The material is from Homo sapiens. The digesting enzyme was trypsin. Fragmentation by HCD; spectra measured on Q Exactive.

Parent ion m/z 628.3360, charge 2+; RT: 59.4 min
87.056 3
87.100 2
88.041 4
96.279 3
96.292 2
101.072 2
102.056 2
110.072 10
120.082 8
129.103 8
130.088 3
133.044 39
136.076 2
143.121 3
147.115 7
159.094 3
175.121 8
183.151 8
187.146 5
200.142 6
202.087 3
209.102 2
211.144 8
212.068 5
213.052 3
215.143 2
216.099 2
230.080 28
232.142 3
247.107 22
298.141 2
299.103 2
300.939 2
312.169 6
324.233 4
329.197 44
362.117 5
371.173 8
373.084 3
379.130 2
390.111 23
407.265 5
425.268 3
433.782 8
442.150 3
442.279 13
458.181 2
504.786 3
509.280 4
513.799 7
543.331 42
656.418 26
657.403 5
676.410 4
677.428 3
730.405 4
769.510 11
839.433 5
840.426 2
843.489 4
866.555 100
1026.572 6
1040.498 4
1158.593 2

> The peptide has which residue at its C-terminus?
That is arginine (R).

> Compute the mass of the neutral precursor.
Taking the proton mass 1.00728 off the m/z and then multiplying by 2 gives 1254.657 Da.

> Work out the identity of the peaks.
y1+ +R at 175.12; y2+ +G at 232.14; y3+ +P at 329.20; y4+ +I at 442.28; y5+ +T at 543.33; y6+ +L at 656.42; y7+ +L at 769.51; y8+ +P at 866.56; y8++ at 433.78; y9++ +C(+57.02) at 513.80; b2+ +DN at 230.08; b3+ +C(+57.02) at 390.11; y3-NH3+ at 312.17; y8-NH3++ at 425.27; y9-H2O++ at 504.79; b2-H2O+ at 212.07; b2-NH3+ at 213.05; b3-NH3+ at 373.08; a1+ at 88.04; a2+ at 202.09; a3+ at 362.12; internal-LT-CO at 187.15; internal-LT at 215.14; internal-PLL at 324.23; immonium N at 87.06; immonium C(cam) at 133.04

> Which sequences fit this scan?
DNC(+57.02)PLLTIPGR
Reliability: 99%

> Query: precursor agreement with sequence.
Using the theoretical m/z of 628.3268, one obtains an error of +14.6 ppm.

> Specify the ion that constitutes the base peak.
m/z 866.555 = y8+; the last 8 residues (PLLTIPGR), charge 1+.